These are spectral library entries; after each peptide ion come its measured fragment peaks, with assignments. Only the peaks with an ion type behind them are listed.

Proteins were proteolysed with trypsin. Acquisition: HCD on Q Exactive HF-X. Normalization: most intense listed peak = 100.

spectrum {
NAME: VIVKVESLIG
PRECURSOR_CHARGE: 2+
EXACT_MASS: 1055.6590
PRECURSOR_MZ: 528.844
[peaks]
185.167(75) a2; 189.126(81) y2
213.162(47) b2; 312.232(9) b3
429.242(10) int(VESL); 440.326(6) b4
444.249(7) int(KVES); 539.400(9) b5
640.445(7) a6; 668.446(9) b6
737.464(25) b7-H2O; 755.478(53) b7
840.571(11) a8; 844.525(17) y8
850.550(38) b8-H2O; 868.561(100) b8
}
Probability: 0.99

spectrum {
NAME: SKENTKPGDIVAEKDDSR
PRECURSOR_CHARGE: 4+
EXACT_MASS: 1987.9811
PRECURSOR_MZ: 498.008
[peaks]
102.056(15) imm. E; 175.121(15) y1
216.137(26) b2; 262.154(94) y2
310.658(13) y5²⁺; 377.181(15) y3
383.198(15) y10³⁺; 402.203(17) y11³⁺
410.700(16) y7²⁺; 434.555(35) y12³⁺
492.209(42) y4; 516.780(17) y9²⁺
535.785(15) b10²⁺; 591.965(29) y16³⁺
602.800(20) y11²⁺; 620.307(26) y5
651.329(100) y12²⁺; 749.357(18) y6
820.390(44) y7; 919.454(17) y8
}
Probability: 0.99